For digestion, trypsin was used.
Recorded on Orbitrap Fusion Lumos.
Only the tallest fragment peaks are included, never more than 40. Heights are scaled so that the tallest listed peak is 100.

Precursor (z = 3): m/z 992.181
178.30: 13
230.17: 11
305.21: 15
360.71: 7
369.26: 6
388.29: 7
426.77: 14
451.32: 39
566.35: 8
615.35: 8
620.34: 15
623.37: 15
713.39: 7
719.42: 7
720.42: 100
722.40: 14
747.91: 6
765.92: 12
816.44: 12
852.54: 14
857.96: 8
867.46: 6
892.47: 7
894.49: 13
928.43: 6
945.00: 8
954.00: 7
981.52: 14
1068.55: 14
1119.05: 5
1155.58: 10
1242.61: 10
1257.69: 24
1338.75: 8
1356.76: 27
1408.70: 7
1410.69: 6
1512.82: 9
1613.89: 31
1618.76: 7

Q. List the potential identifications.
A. [TMTpro]-K[TMTpro]DSGSSSVSSTTSSSSSSPGDK[TMTpro], probability 99%

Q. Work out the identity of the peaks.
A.
451.32  y1
566.35  y2
623.37  y3
720.42  y4
360.71  y4 2+
894.49  y6
981.52  y7
1068.55  y8
1155.58  y9
1242.61  y10
1618.76  y14
369.26  b1 2+
852.54  b2
426.77  b2 2+
1257.69  b7
1356.76  b8
722.40  b9 2+
765.92  b10 2+
816.44  b11 2+
954.00  b14 2+
620.34  b7-H2O 2+
1338.75  b8-H2O
713.39  b9-H2O 2+
1512.82  b10-H2O
857.96  b12-H2O 2+
945.00  b14-H2O 2+
1119.05  b18-H2O 2+
305.21  tag ion

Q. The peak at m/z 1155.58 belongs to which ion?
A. The signal at m/z 1155.58 is annotated y9: the last 9 residues (SSSSSPGDK), charge 1+.